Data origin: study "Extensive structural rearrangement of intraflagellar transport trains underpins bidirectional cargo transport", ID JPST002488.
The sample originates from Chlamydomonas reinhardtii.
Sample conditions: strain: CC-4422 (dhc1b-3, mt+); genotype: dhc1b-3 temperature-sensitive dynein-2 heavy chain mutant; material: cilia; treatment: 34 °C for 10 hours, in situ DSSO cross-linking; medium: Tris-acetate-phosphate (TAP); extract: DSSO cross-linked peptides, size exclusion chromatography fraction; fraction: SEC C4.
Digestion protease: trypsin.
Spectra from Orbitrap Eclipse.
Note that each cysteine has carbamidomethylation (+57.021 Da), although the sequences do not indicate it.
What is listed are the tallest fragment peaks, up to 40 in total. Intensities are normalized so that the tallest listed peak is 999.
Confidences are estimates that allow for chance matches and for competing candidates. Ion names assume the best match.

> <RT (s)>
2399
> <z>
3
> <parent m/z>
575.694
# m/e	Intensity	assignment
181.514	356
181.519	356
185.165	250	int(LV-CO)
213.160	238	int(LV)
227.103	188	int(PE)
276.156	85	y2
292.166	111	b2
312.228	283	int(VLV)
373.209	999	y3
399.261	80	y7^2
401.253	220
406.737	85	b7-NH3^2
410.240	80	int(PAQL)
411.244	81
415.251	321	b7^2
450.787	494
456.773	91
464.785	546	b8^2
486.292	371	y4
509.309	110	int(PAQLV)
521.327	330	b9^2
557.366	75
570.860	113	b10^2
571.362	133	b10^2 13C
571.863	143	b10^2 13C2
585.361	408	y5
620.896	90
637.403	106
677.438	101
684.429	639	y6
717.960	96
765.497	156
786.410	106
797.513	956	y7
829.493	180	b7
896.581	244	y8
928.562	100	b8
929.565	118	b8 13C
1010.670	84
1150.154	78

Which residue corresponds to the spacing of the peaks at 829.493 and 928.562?
Subtraction gives 99.069, which matches the residue mass of valine (V) (99.068).

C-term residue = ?
Lysine, written K.

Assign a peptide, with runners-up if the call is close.
YKKPAQLVLVVLPEK
Confidence: secure